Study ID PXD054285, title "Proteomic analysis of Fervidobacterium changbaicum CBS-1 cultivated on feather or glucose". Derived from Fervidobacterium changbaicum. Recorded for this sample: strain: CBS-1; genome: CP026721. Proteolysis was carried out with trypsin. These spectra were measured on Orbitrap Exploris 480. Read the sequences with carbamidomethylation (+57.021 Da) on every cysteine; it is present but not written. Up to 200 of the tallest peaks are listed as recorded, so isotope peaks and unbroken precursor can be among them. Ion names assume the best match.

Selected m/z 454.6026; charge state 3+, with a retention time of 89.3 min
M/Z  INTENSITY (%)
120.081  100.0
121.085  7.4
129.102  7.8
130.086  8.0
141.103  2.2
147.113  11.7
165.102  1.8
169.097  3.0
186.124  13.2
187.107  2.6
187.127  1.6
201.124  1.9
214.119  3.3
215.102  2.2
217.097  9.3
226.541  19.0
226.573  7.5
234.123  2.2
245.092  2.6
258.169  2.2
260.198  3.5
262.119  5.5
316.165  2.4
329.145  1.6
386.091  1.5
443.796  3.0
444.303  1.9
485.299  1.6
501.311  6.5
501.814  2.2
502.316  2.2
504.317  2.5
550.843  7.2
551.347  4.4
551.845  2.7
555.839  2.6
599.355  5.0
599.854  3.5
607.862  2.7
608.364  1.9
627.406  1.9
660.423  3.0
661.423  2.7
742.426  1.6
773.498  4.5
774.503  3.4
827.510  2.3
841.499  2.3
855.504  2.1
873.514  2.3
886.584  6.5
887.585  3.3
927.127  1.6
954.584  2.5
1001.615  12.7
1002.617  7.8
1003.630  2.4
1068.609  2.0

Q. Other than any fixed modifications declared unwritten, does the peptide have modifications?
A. No reportable modification.

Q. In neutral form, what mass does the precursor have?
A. First m/z − 1.00728, then × 3: 1360.786 Da.

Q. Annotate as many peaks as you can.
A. 147.113 is y1; 260.198 is y2; 504.317 is y4; 660.423 is y5; 773.498 is y6; 886.584 is y7; 443.796 is y7 2+; 1001.615 is y8; 501.311 is y8 2+; 550.843 is y9 2+; 607.862 is y10 2+; 262.119 is b2; 129.102 is y1-H2O; 130.086 is y1-NH3; 599.355 is y10-NH3 2+; 245.092 is b2-NH3; 234.123 is a2; 186.124 is NV-CO internal; 187.107 is VD-CO internal; 214.119 is NV internal; 215.102 is VD internal; 329.145 is NVD internal; 120.081 is Imm-F; 121.085 is Imm-F iso1; 187.127 is NV-CO internal iso1; 501.814 is y8 2+ iso1; 502.316 is y8 2+ iso2; 551.347 is y9 2+ iso1; 551.845 is y9 2+ iso2; 599.854 is y10-NH3 2+ iso1; 608.364 is y10 2+ iso1; 661.423 is y5 iso1; 774.503 is y6 iso1; 887.585 is y7 iso1; 1002.617 is y8 iso1

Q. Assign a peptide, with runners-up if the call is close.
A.
1. FNVDLLRPFLK 99%

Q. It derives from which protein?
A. Glycosyltransferase family 2 protein (CBS1_06790, A0ABX5QT46), residues 423 to 433.

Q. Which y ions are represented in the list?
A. y1, y2, y4, y5, y6, y7, y8, y9 and y10.

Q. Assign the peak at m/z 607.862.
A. Ion y10 2+ is the peak at m/z 607.862: the last 10 residues (NVDLLRPFLK), charge 2+.

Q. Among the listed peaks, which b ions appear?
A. b2.